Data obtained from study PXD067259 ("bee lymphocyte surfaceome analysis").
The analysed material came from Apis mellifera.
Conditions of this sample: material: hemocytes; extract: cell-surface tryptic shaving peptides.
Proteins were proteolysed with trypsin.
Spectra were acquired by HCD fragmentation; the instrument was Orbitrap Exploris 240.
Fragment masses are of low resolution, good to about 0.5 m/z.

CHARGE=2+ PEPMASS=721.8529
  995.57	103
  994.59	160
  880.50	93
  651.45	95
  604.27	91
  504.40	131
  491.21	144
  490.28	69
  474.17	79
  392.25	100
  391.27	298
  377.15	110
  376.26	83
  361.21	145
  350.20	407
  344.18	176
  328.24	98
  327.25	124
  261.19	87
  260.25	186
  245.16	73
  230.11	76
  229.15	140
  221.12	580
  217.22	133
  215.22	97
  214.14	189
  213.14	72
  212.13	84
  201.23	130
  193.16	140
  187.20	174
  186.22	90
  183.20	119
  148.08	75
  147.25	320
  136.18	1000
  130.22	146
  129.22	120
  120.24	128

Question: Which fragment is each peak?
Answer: 147.25 [y1]; 260.25 [y2]; 391.27 [y3]; 504.40 [y4]; 651.45 [y5]; 880.50 [y7]; 994.59 [y8]; 221.12 [b2]; 350.20 [b3]; 129.22 [y1-H2O]; 130.22 [y1-NH3]; 193.16 [a2]; 120.24 [F immonium]; 392.25 [y3 M+1]; 995.57 [y8 M+1]

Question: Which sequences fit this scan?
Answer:
- YGEVNNDFIMIK (99%)